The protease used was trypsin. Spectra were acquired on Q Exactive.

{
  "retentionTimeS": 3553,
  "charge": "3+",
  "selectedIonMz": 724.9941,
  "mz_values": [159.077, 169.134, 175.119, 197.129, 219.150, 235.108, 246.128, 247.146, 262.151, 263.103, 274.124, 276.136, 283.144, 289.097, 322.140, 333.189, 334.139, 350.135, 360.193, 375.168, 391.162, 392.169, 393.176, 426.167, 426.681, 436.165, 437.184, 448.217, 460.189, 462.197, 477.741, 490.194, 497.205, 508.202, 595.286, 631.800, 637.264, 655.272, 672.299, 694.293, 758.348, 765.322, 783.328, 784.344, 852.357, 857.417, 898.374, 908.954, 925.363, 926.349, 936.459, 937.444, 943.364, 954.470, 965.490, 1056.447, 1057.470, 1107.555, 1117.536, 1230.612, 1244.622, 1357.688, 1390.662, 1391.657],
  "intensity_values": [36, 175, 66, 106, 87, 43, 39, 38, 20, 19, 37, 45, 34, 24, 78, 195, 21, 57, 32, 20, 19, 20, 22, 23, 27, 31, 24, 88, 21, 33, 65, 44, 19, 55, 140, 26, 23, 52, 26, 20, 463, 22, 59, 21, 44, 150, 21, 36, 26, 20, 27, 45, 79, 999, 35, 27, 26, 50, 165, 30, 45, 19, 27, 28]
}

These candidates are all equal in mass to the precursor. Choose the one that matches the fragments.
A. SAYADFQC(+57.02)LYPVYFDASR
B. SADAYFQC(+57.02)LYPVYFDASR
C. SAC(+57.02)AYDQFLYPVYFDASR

(A)

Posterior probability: 0.99
Labelled peaks:
b2 159.077
int. PV-CO 169.134
y1 175.119
int. PV 197.129
int. AY 235.108
int. C(+57.02)L-CO 246.128
y2 262.151
int. DF 263.103
int. C(+57.02)L 274.124
int. FQ 276.136
int. QC(+57.02) 289.097
b3 322.140
y3 333.189
int. ADF 334.139
int. YAD 350.135
int. YPV 360.193
b4-H2O 375.168
int. DFQ 391.162
b4 393.176
int. YFD 426.167
int. FQC(+57.02) 436.165
int. C(+57.02)LY 437.184
y4 448.217
int. ADFQ 462.197
y8²⁺ 477.741
b5-H2O 490.194
int. YADF 497.205
b5 508.202
y5 595.286
b6-H2O 637.264
b6 655.272
y6 758.348
b7-H2O 765.322
b7 783.328
y7 857.417
b8-H2O 925.363
y8-H2O 936.459
y8-NH3 937.444
b8 943.364
y8 954.470
b9 1056.447
y9 1117.536
y10 1230.612
y11 1390.662
y11 iso1 1391.657